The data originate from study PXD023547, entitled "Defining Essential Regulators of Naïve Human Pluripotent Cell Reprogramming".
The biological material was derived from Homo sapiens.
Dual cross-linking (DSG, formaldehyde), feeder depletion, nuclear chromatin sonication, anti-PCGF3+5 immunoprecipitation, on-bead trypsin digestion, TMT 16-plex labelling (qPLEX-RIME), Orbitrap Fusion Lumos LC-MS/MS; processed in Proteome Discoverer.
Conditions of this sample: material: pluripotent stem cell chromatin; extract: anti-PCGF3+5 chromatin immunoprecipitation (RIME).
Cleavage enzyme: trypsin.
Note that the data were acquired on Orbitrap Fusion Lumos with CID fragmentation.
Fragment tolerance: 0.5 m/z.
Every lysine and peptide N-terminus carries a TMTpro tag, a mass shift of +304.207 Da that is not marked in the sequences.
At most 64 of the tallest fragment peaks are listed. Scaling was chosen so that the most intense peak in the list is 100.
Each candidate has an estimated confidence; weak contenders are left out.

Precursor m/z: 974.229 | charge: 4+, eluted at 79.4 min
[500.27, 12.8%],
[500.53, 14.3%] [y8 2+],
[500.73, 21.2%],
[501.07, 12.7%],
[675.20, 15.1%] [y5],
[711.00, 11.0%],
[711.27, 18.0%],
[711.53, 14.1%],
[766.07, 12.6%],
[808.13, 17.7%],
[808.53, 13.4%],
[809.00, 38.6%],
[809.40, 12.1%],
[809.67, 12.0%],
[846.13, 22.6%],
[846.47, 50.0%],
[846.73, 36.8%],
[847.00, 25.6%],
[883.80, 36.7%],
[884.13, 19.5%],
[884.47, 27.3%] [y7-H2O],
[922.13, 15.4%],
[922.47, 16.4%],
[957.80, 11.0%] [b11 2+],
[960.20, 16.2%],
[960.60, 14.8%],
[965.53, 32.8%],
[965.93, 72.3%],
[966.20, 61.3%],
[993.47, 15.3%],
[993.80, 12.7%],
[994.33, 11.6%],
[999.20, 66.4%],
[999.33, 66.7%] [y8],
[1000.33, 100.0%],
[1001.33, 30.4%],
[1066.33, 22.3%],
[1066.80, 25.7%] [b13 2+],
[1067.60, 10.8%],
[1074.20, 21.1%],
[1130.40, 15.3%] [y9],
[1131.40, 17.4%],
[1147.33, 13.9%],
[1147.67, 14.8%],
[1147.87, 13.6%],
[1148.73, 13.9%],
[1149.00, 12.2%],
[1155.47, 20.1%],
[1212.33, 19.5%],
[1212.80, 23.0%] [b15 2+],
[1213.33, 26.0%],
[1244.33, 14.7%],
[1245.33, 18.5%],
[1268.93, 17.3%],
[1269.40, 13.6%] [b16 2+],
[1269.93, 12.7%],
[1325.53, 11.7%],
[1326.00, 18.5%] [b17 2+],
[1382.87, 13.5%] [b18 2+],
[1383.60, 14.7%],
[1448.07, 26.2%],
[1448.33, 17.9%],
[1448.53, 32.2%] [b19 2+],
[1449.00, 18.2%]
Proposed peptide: ADN[Deamidated]NFNKEQQN[Deamidated]AFYEILNMPNLNEEQR
How sure: 10%
Other candidates: ADNN[Deamidated]FNKEQQN[Deamidated]AFYEILNMPNLNEEQR (10%); ADNNFN[Deamidated]KEQQN[Deamidated]AFYEILNMPNLNEEQR (10%); ADN[Deamidated]N[Deamidated]FNKEQQNAFYEILNMPNLNEEQR (5%); something else (65%)
These differ only in where the modification sits.
Precursor neutral mass: 3892.887 Da